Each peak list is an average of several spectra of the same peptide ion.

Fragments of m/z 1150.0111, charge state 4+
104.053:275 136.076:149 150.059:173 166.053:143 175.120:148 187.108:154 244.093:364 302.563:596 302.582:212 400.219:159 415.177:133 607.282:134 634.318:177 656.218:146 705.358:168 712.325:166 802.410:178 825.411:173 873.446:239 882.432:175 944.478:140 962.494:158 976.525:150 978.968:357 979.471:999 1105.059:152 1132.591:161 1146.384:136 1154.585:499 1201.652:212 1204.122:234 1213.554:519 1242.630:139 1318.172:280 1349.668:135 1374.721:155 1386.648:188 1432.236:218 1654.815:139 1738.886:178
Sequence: SALQYAASVAGLMITTEC[Carbamidomethyl]MVTDLPKN[Deamidated]DAADLGAAGGMGGMGGMGGMM[Oxidation]
Certainty: 0.20
Other candidates: SALQYAASVAGLMITTEC[Carbamidomethyl]MVTDLPKN[Deamidated]DAADLGAAGGMGGMGGM[Oxidation]GGMM, 0.20; SALQYAASVAGLMITTEC[Carbamidomethyl]MVTDLPKN[Deamidated]DAADLGAAGGMGGMGGMGGM[Oxidation]M, 0.15
Same sequence; the site is what is uncertain.
Identified fragments under the best match: {"imm. M": 104.053, "imm. Y": 136.076, "y1": 166.053, "b4": 400.219, "b6": 634.318, "y7": 656.218, "b7": 705.358, "b9-H2O": 873.446, "b10-H2O": 944.478, "b10": 962.494, "b12": 1132.591, "y13": 1146.384}

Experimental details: The origin of the sample is Escherichia coli. Frag. method: HCD.